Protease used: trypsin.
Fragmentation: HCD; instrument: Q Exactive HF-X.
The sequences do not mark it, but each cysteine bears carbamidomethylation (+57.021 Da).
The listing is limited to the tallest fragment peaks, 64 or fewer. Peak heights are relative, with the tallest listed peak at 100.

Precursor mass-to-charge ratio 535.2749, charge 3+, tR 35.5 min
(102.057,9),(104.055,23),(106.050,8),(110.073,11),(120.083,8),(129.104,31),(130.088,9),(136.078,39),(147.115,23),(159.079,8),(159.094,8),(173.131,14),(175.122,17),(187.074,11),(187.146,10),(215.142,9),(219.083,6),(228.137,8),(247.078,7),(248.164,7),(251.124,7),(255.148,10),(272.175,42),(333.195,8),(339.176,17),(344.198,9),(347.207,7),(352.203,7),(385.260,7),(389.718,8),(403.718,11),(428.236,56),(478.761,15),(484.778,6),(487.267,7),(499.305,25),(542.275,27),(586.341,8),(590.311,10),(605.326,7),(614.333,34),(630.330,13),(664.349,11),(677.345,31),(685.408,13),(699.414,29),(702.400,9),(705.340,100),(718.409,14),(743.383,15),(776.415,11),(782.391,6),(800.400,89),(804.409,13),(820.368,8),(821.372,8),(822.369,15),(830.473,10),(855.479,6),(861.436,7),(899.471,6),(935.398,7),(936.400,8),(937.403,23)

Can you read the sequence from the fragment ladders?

The precursor sits at m/z 535.2749 with charge 3+, so the neutral mass is 1602.803 Da.

Reading from the C-terminal end, the y series starts at water plus a proton (19.018):
y1 175.122: +156.104 = R
y2 272.175: +97.053 = P
y3 385.260: +113.085 = L/I
y4 499.305: +114.045 = N
y5 614.333: +115.028 = D
y6 743.383: +129.050 = E
y7 800.400: +57.017 = G
y8 899.471: +99.071 = V
From the final y ion to the whole peptide (MH+): 704.34 = an unassigned stretch

b ions in order from the N-terminus, measured from a proton (1.007):
b 542.275: +541.268 = an unassigned stretch
b 705.340: +163.065 = Y
b 804.409: +99.069 = V
b 861.436: +57.027 = G

These steps get as far as [541.268 Da]YVGEDNLPR, leaving the gaps open. Mass does not tell L from I, so L stands for either.

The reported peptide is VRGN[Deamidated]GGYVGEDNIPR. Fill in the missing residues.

VRGN[Deamidated]GG weighs 541.261, for the gap of 541.268.
Calculated mass 1602.775 Da; observed 1602.803 Da.

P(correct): 95%
Assigned peaks: y1+ 175.12; y2+ 272.18; y3+ 385.26; y4+ 499.31; y5+ 614.33; y6+ 743.38; y7+ 800.40; y8+ 899.47; b6+ 542.28; b7+ 705.34; b8+ 804.41; b9+ 861.44; y2-NH3+ 255.15; y7-H2O+ 782.39; b2-NH3++ 120.08; a7+ 677.35; a8+ 776.42; internal GE-CO 159.08; internal GE 187.07; internal NI 228.14; imm. E 102.06; imm. Y 136.08